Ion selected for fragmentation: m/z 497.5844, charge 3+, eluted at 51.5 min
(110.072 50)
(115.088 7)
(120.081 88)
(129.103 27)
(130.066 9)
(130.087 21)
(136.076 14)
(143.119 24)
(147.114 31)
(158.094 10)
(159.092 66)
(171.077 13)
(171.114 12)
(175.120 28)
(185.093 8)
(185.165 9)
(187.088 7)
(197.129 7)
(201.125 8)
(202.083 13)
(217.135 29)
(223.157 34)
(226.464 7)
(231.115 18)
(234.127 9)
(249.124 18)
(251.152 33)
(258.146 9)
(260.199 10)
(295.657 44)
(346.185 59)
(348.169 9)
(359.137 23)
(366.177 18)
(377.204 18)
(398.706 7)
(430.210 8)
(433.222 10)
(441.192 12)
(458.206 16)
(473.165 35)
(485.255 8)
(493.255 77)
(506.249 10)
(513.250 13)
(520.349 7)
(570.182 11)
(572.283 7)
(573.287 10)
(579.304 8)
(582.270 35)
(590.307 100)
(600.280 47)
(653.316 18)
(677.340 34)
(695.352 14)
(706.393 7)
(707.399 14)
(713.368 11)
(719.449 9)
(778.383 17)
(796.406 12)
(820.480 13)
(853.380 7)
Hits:
* HIDFSLTSPFGGGR, 99%
PTMs: none; Theoretical neutral mass: 1489.7314 Da; Error: -0.0 ppm; Bond coverage: 10 of 13; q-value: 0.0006; Observed mass: 1489.731 Da; Order taken from the database: H1-I2
Peak labels:
(110.072 50) imm(H)
(115.088 7) none
(120.081 88) imm(F)
(129.103 27) none
(130.066 9) none
(130.087 21) none
(136.076 14) none
(143.119 24) none
(147.114 31) none
(158.094 10) y1-NH3+
(159.092 66) none
(171.077 13) none
(171.114 12) none
(175.120 28) y1+
(185.093 8) internal-SP
(185.165 9) none
(187.088 7) none
(197.129 7) none
(201.125 8) internal-SL
(202.083 13) none
(217.135 29) none
(223.157 34) a2+
(226.464 7) none
(231.115 18) none
(234.127 9) none
(249.124 18) none
(251.152 33) b2+
(258.146 9) none
(260.199 10) none
(295.657 44) y6++
(346.185 59) y4+
(348.169 9) b3-H2O+
(359.137 23) none
(366.177 18) b3+
(377.204 18) none
(398.706 7) b7-H2O++
(430.210 8) none
(433.222 10) none
(441.192 12) none
(458.206 16) none
(473.165 35) none
(485.255 8) a4+
(493.255 77) y5+
(506.249 10) none
(513.250 13) b4+
(520.349 7) none
(570.182 11) none
(572.283 7) a5+
(573.287 10) b10++
(579.304 8) none
(582.270 35) b5-H2O+
(590.307 100) y6+
(600.280 47) b5+
(653.316 18) none
(677.340 34) y7+
(695.352 14) b6-H2O+
(706.393 7) none
(707.399 14) none
(713.368 11) b6+
(719.449 9) none
(778.383 17) y8+
(796.406 12) b7-H2O+
(820.480 13) none
(853.380 7) none

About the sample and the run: Cleavage enzyme: trypsin. How were the ions fragmented? By HCD.